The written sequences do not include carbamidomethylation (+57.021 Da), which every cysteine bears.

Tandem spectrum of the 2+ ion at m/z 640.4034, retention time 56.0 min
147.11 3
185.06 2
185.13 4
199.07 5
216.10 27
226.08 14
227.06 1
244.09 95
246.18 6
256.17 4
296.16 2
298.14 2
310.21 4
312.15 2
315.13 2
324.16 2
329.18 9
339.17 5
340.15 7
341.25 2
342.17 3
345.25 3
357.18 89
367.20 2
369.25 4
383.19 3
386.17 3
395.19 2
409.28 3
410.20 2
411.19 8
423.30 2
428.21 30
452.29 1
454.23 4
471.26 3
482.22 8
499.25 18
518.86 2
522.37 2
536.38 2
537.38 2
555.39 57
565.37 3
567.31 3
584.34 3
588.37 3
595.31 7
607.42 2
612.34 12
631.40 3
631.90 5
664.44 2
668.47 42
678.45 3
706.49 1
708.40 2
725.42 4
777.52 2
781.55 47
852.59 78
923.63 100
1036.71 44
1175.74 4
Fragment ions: [(147.11, "y1 +K"), (246.18, "y2 +V"), (345.25, "y3 +V"), (555.39, "y5 +PL"), (668.47, "y6 +I"), (781.55, "y7 +L"), (852.59, "y8 +A"), (923.63, "y9 +A"), (1036.71, "y10 +L"), (518.86, "y10++"), (244.09, "b2 +NE"), (357.18, "b3 +L"), (428.21, "b4 +A"), (499.25, "b5 +A"), (612.34, "b6 +L"), (725.42, "b7 +I"), (226.08, "b2-H2O"), (227.06, "b2-NH3"), (339.17, "b3-H2O"), (340.15, "b3-NH3"), (410.20, "b4-H2O"), (411.19, "b4-NH3"), (482.22, "b5-NH3"), (595.31, "b6-NH3"), (708.40, "b7-NH3"), (216.10, "a2"), (329.18, "a3"), (471.26, "a5"), (584.34, "a6"), (631.40, "prec-H2O++"), (631.90, "prec-NH3++"), (185.13, "int. LA"), (256.17, "int. LAA"), (310.21, "int. PLV"), (369.25, "int. LAAL"), (409.28, "int. PLVV"), (423.30, "int. IPLV")]
Best candidate: NELAALIPLVVK
Confidence in the match: 99%
Mods: none | Chemical formula: C60H106N14O16 | Mass error: +0.9 ppm | Backbone bonds with an ion: 9 of 11 | Precursor neutral mass: 1278.792 Da

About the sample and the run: The sample: run type: standard. The fragments were produced by HCD. Origin: chemical peptide synthesis.